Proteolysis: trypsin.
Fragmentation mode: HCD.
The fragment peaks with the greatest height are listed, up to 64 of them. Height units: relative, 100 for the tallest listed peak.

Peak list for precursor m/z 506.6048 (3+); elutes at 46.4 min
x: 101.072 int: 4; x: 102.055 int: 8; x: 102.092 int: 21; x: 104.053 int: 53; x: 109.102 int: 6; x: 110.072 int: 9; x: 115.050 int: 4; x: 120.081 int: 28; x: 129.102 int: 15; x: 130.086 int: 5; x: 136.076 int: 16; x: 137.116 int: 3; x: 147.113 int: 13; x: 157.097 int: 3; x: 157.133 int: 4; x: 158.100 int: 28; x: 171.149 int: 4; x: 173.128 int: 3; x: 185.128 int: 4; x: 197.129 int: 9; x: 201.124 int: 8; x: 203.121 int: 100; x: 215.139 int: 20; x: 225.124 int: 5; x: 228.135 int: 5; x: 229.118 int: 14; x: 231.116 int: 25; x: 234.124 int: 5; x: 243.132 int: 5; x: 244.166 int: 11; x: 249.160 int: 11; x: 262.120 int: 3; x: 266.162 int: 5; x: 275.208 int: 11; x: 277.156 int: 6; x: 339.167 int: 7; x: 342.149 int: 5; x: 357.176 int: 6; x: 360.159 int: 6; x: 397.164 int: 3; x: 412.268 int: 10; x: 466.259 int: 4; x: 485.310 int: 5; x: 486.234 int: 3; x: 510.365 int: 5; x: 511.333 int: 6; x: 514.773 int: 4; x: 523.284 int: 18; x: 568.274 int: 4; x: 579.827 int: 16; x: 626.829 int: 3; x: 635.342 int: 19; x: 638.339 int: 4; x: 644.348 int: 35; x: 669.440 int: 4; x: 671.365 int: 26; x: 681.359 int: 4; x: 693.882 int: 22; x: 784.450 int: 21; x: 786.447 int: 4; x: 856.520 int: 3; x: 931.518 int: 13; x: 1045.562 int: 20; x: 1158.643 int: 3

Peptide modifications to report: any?
Yes. Present: carbamidomethylation on C8.

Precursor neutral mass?
Evaluating 3 × (m/z − 1.00728) gives 1516.793 Da.

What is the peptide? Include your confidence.
MVEINFLC[+57.0215]VHKK [firm, 99%]

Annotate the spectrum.
203.121 a2 | 104.053 immonium M | 644.348 y10++ | 120.081 immonium F | 671.365 y5 | 231.116 b2 | 693.882 y11++ | 784.450 y6 | 1045.562 y8 | 215.139 internal EI-CO | 635.342 y10-H2O++ | 523.284 y8++ | 579.827 y9++ | 129.102 y1-H2O | 229.118 internal VE | 147.113 y1 | 931.518 y7 | 275.208 y2 | 412.268 y3 | 110.072 immonium H | 102.055 immonium E | 201.124 internal VE-CO | 339.167 internal EIN-H2O | 511.333 y4 | 357.176 internal EIN | 360.159 b3 | 342.149 b3-H2O | 130.086 y1-NH3 | 243.132 internal EI | 266.162 internal HK | 228.135 internal IN | 225.124 internal EI-H2O | 234.124 internal NF-CO | 466.259 y7++ | 514.773 y8-NH3++ | 397.164 internal C[+57.0215]VH | 262.120 internal NF | 1158.643 y9